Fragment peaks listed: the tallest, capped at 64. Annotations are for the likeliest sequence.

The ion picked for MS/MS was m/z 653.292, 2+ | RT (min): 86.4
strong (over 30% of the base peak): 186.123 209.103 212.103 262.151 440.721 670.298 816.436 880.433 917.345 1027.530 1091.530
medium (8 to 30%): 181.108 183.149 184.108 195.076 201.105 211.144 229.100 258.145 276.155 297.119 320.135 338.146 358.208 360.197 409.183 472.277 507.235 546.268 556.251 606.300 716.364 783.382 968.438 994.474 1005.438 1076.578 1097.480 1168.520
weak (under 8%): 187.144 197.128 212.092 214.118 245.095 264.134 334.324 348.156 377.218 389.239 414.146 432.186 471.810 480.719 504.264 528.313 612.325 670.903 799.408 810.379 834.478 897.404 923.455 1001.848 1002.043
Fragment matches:
276.16 y2
389.24 y3
504.26 y4
897.40 y7
968.44 y8
1097.48 y9
1168.52 y10
209.10 b2
338.15 b3
409.18 b4
556.25 b5
917.35 b8
258.15 y2-H2O
320.14 b3-H2O
181.11 a2
348.16 internal EAF
ID: HAEAFMDDIEK (99%)
PTMs: none
Calculated monoisotopic mass: 1304.5707 Da
Bonds covered: 8 of 10
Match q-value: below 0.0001
Organism: Chlorobaculum tepidum
Neutral mass: 1304.569 Da
Another precursor seems to contribute: NVPNPIYM(+15.99)QGR, 2+, precursor 652.82. Ions: b2 214.12, y3 360.20, y4 507.24, y5 670.30, y6 783.38, y7 880.43, y8 994.47, y9 1091.53

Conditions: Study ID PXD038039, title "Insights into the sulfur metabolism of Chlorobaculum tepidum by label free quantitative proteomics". Material from Chlorobaculum tepidum TLS was analysed. Recorded for this sample: material: whole cell lysate; time: 20 hours post incubation. The proteins underwent trypsin digestion. Spectra were acquired by HCD fragmentation.